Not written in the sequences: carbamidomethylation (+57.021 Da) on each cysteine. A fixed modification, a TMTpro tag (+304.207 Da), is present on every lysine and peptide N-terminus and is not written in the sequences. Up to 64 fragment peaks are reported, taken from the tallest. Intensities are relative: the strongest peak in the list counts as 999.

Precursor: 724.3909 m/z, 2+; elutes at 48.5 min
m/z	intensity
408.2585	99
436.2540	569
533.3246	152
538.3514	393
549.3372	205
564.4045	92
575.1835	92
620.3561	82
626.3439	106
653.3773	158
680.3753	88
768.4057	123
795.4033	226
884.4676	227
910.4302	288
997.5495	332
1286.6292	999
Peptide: MIMDDSK, probability 99%
PTMs: only the fixed ones
Elemental formula: C49[13C]14H108N10[15N]4O19S2
Precursor error: -2.4 ppm
Matched intensity: 51%
Source protein: Neuropilin-1 (NRP1, O14786)
Position in protein: 528-534
Fragment annotation:
- a1, 408.2585
- b1, 436.2540
- y2, 538.3514
- b2, 549.3372
- y3, 653.3773
- b3, 680.3753
- y4, 768.4057
- b4, 795.4033
- b5, 910.4302

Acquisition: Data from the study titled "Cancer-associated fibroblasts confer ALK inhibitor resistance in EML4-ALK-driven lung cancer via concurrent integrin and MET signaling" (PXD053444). Sample from Homo sapiens. Urea lysis, reduction/alkylation, Lys-C digestion, TMTpro 16-plex labelling, pooling, high-pH reversed-phase fractionation into 24 concatenated fractions; nanoLC C18 120-min gradient, Q Exactive HF-X, top-20 DDA. The sample: run type: fraction series; extract: whole proteome (no phospho-enrichment); tmt channels: vehicle (DMSO) or ALK inhibitor (AL1), monoculture or coculture with fibroblasts, 4 replicates each; fraction: 15.